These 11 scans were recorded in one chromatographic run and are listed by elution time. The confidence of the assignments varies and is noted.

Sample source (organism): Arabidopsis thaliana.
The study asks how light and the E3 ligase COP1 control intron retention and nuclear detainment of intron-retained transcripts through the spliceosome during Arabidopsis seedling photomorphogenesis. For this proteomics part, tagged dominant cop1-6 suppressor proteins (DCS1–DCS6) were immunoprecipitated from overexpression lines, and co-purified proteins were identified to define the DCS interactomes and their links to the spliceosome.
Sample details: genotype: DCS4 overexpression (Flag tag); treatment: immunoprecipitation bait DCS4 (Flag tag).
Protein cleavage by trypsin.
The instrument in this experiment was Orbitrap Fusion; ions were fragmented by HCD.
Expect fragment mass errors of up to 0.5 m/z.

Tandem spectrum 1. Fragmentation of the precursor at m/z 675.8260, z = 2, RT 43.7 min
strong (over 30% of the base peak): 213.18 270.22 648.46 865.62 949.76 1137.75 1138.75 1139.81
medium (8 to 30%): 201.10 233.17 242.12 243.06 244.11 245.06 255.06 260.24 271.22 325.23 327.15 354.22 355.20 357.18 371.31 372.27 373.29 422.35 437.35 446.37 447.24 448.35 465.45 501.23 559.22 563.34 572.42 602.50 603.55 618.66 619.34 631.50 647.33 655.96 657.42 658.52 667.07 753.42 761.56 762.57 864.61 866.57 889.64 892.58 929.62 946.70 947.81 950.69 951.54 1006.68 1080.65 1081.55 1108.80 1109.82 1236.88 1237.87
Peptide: IVGMGMNEEELK at M+1
Match probability: 99%
Share of listed intensity explained: 38%
Peak assignments: 213.18 -> b2+ | 260.24 -> y2+ | 270.22 -> b3+ | 371.31 -> y3-H2O+ | 373.29 -> a4+ | 647.33 -> y5+ | 761.56 -> y6+ | 762.57 -> y6+ 13C | 892.58 -> y7+ | 949.76 -> y8+ | 950.69 -> y8+ 13C | 1080.65 -> y9+ | 1081.55 -> y9+ 13C | 1137.75 -> y10+ | 1138.75 -> y10+ 13C

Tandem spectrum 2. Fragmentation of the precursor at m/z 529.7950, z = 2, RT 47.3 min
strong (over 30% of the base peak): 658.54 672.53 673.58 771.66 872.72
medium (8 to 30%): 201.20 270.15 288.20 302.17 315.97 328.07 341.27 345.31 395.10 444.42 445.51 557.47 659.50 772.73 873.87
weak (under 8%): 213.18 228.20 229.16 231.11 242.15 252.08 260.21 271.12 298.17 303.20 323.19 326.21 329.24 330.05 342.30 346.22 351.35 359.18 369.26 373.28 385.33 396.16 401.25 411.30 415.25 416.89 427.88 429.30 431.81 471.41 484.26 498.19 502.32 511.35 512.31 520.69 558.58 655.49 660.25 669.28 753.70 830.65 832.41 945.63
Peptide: GETVDLVGLR
Match probability: 99%
Error: -1.3 ppm; Share of listed intensity explained: 58%
Peak assignments: 260.21 -> a3+ | 270.15 -> b3-H2O+ | 288.20 -> b3+ | 345.31 -> y3+ | 369.26 -> b4-H2O+ | 444.42 -> y4+ | 445.51 -> y4+ 13C | 484.26 -> b5-H2O+ | 502.32 -> b5+ | 557.47 -> y5+ | 558.58 -> y5+ 13C | 655.49 -> y6-NH3+ | 672.53 -> y6+ | 673.58 -> y6+ 13C | 771.66 -> y7+ | 772.73 -> y7+ 13C | 872.72 -> y8+ | 873.87 -> y8+ 13C

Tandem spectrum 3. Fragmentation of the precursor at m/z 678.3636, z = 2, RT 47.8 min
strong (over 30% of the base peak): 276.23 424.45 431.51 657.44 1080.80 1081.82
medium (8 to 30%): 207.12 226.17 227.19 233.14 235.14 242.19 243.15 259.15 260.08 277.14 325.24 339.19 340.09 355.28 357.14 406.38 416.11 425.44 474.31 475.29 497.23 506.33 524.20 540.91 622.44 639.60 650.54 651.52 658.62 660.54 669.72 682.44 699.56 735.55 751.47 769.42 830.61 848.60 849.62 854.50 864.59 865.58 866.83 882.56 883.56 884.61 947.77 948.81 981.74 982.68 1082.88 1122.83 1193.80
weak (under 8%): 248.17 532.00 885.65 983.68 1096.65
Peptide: FQPVKVPEPTVD
Match probability: 99%
Error: -0.5 ppm; Share of listed intensity explained: 41%
Peak assignments: 233.14 -> y2+ | 248.17 -> a2+ | 259.15 -> b2-NH3+ | 276.23 -> b2+ | 355.28 -> b3-H2O+ | 431.51 -> y4+ | 532.00 -> y10-H2O++ | 540.91 -> y10++ | 657.44 -> y6+ | 658.62 -> y6+ 13C | 669.72 -> precursor-H2O++ | 682.44 -> b6-NH3+ | 699.56 -> b6+ | 884.61 -> y8+ | 885.65 -> y8+ 13C | 1080.80 -> y10+ | 1081.82 -> y10+ 13C

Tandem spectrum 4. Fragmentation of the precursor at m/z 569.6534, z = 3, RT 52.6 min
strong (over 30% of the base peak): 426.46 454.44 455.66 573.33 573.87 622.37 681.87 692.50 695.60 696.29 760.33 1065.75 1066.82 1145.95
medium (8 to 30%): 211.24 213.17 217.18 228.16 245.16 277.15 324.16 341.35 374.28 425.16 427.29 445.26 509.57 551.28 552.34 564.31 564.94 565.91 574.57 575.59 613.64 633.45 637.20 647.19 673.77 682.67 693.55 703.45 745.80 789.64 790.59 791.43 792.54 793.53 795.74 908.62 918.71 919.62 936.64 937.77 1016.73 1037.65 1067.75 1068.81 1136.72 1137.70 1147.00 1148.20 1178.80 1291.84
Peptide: KVLIPVAHGTEPFEAV
Match probability: 99%
Error: -1.1 ppm; Share of listed intensity explained: 26%
Peak assignments: 211.24 -> b2-NH3+ | 228.16 -> b2+ | 341.35 -> b3+ | 454.44 -> b4+ | 551.28 -> b5+ | 573.33 -> b11++ | 633.45 -> b6-NH3+ | 695.60 -> b13++ | 760.33 -> b14++ | 792.54 -> y7+ | 795.74 -> b15++ | 1016.73 -> b10+ | 1145.95 -> b11+ | 1147.00 -> b11+ 13C

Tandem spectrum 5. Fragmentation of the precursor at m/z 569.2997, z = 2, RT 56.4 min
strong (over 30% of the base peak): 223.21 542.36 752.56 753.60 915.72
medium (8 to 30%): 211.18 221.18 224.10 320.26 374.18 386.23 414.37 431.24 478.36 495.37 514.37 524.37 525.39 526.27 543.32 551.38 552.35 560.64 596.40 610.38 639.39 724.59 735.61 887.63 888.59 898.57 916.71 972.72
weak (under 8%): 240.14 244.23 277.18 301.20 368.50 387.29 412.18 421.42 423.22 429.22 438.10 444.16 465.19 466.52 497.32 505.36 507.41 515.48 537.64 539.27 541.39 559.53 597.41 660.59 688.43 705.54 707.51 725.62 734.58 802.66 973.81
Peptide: KEGNLPLYGF
Match probability: 99%
Error: -1.5 ppm; Share of listed intensity explained: 63%
Peak assignments: 223.21 -> y2+ | 240.14 -> b2-H2O+ | 320.26 -> b6++ | 386.23 -> y3+ | 387.29 -> y3+ 13C | 412.18 -> b4-NH3+ | 429.22 -> b4+ | 514.37 -> a5+ | 524.37 -> b5-H2O+ | 525.39 -> b5-NH3+ | 526.27 -> b5-NH3+ 13C | 542.36 -> b5+ | 543.32 -> b5+ 13C | 560.64 -> precursor-H2O++ | 596.40 -> y5+ | 597.41 -> y5+ 13C | 639.39 -> b6+ | 734.58 -> b7-H2O+ | 752.56 -> b7+ | 753.60 -> b7+ 13C | 887.63 -> a8+ | 898.57 -> b8-NH3+ | 915.72 -> b8+ | 916.71 -> b8+ 13C | 972.72 -> b9+ | 973.81 -> b9+ 13C

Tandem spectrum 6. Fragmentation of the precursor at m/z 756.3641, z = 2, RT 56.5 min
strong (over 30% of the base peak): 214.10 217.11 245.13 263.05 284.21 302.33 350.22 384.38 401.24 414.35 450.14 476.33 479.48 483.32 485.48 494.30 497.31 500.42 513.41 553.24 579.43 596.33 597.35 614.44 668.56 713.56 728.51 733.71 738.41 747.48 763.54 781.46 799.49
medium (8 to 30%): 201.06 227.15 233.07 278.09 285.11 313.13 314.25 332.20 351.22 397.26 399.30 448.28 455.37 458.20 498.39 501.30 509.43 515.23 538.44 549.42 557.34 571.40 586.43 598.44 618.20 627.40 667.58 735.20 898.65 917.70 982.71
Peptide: TSLVNVVATGGYSED
Match probability: 99%
Error: -1.0 ppm; Share of listed intensity explained: 25%
Peak assignments: 302.33 -> b3+ | 332.20 -> y3-H2O+ | 350.22 -> y3+ | 401.24 -> b4+ | 513.41 -> y4+ | 586.43 -> a6+ | 614.44 -> b6+ | 627.40 -> y6+ | 713.56 -> b7+ | 728.51 -> y7+ | 747.48 -> precursor-H2O++ | 799.49 -> y8+ | 898.65 -> y9+ | 982.71 -> b11-NH3+

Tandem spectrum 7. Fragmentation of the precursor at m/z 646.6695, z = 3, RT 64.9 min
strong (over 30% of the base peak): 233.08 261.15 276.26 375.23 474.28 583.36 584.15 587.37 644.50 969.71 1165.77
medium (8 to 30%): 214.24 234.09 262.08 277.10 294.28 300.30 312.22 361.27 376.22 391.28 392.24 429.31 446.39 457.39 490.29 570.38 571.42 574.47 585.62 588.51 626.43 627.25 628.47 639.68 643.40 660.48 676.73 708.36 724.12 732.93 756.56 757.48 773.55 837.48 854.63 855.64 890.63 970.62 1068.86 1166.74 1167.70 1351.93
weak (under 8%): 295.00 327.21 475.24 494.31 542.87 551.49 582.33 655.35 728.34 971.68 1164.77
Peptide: IFNVLGEPVDN[Ammonia-loss]LGPVDTR
Match probability: 75%
Peak assignments: 233.08 -> a2+ | 261.15 -> b2+ | 276.26 -> y2+ | 294.28 -> y5++ or b5++ | 375.23 -> b3+ | 391.28 -> y3+ | 446.39 -> a4+ | 457.39 -> b4-NH3+ | 474.28 -> b4+ | 475.24 -> b4+ 13C | 490.29 -> y4+ | 542.87 -> b10++ | 570.38 -> y5-NH3+ or b5-NH3+ | 574.47 -> y11-H2O++ | 582.33 -> b11-H2O++ | 583.36 -> y11++ | 587.37 -> y5+ or b5+ | 626.43 -> b6-H2O+ or y6-H2O+ | 644.50 -> y6+ or b6+ | 676.73 -> y13++ or b13++ | 724.12 -> y14-H2O++ | 732.93 -> y14++ | 756.56 -> b7-NH3+ | 773.55 -> b7+ | 837.48 -> y8-NH3+ | 854.63 -> y8+ | 855.64 -> y8+ 13C | 969.71 -> b9+ or y9+ | 1164.77 -> b11-NH3+ | 1165.77 -> y11+ | 1166.74 -> y11+ 13C | 1351.93 -> b13+ or y13+

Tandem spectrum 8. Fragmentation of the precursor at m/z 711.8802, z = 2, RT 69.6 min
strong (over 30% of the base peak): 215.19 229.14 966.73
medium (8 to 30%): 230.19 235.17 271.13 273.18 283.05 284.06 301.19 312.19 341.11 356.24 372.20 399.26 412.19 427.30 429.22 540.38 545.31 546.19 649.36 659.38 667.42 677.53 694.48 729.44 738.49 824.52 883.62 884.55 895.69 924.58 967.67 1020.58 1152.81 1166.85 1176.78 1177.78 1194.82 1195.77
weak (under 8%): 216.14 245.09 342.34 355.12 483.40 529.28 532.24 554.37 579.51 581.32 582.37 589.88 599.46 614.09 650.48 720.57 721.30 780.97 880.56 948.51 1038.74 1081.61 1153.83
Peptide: GVNWAAFHPTLPL
Match probability: 99%
Error: +0.2 ppm; Share of listed intensity explained: 40%
Peak assignments: 229.14 -> y2+ | 540.38 -> y5+ | 581.32 -> b6-H2O+ | 599.46 -> b6+ | 677.53 -> y6+ | 729.44 -> b7-NH3+ | 824.52 -> y7+ | 883.62 -> b8+ | 884.55 -> b8+ 13C | 895.69 -> y8+ | 966.73 -> y9+ | 967.67 -> y9+ 13C | 1081.61 -> b10+ | 1152.81 -> y10+ | 1153.83 -> y10+ 13C | 1176.78 -> b11-H2O+ | 1177.78 -> b11-NH3+ | 1194.82 -> b11+ | 1195.77 -> b11+ 13C

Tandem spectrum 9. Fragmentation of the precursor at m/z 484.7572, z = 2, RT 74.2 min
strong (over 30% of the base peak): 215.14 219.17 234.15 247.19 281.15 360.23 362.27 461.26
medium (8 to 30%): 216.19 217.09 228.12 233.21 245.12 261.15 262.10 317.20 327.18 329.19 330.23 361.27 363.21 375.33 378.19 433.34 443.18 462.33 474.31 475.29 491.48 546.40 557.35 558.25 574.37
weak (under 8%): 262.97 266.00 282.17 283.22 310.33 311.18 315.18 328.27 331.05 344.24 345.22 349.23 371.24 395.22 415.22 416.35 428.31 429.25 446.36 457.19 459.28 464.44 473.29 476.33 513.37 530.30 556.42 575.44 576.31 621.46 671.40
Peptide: TLFVINFD
Match probability: 95%
Error: -1.7 ppm; Share of listed intensity explained: 41%
Peak assignments: 215.14 -> b2+ | 281.15 -> y2+ | 344.24 -> b3-H2O+ | 362.27 -> b3+ | 363.21 -> b3+ 13C | 378.19 -> y3-NH3+ | 395.22 -> y3+ | 461.26 -> b4+ | 462.33 -> b4+ 13C | 556.42 -> b5-H2O+ | 574.37 -> b5+ | 671.40 -> b6-NH3+

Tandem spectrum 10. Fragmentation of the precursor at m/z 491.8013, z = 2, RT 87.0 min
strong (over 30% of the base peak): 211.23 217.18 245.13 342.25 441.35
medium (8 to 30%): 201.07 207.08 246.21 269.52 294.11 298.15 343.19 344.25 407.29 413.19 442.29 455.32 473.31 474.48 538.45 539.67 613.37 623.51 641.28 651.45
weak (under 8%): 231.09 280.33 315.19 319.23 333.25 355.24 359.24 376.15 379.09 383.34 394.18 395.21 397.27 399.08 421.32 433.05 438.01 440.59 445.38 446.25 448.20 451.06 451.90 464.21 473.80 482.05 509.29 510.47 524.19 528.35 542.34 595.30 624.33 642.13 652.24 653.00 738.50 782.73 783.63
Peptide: SLPFPVPLL
Match probability: 99%
Error: -1.9 ppm; Share of listed intensity explained: 43%
Peak assignments: 201.07 -> b2+ | 245.13 -> y2+ | 298.15 -> b3+ | 342.25 -> y3+ | 441.35 -> y4+ | 442.29 -> y4+ 13C | 524.19 -> b5-H2O+ | 538.45 -> y5+ | 542.34 -> b5+ | 613.37 -> a6+ | 641.28 -> b6+ | 642.13 -> b6+ 13C | 738.50 -> b7+

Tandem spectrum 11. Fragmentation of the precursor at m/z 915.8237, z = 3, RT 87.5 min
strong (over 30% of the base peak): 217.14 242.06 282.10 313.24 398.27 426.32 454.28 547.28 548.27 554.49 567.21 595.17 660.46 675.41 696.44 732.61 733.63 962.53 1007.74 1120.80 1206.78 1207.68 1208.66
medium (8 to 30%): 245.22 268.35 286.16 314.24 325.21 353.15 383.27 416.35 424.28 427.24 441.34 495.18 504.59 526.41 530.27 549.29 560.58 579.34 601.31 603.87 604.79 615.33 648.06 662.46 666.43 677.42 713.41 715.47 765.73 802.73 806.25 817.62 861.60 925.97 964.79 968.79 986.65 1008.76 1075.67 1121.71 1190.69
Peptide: AGLALQPIATALFANSPFTEGKPNGFL
Match probability: 90%
Error: -1.6 ppm; Share of listed intensity explained: 46%
Peak assignments: 242.06 -> b3+ | 313.24 -> b4+ | 426.32 -> b5+ | 526.41 -> a6+ | 530.27 -> y5-NH3+ | 547.28 -> y5+ | 548.27 -> y5+ 13C | 554.49 -> b6+ | 603.87 -> y11++ | 675.41 -> y6+ | 715.47 -> y7-NH3+ | 732.61 -> y7+ | 733.63 -> y7+ 13C | 817.62 -> b9-H2O+ | 861.60 -> y8+ | 962.53 -> y9+ | 1007.74 -> b20++ or b11+ | 1120.80 -> b12+ | 1121.71 -> b12+ 13C | 1206.78 -> y11+ | 1207.68 -> y11+ 13C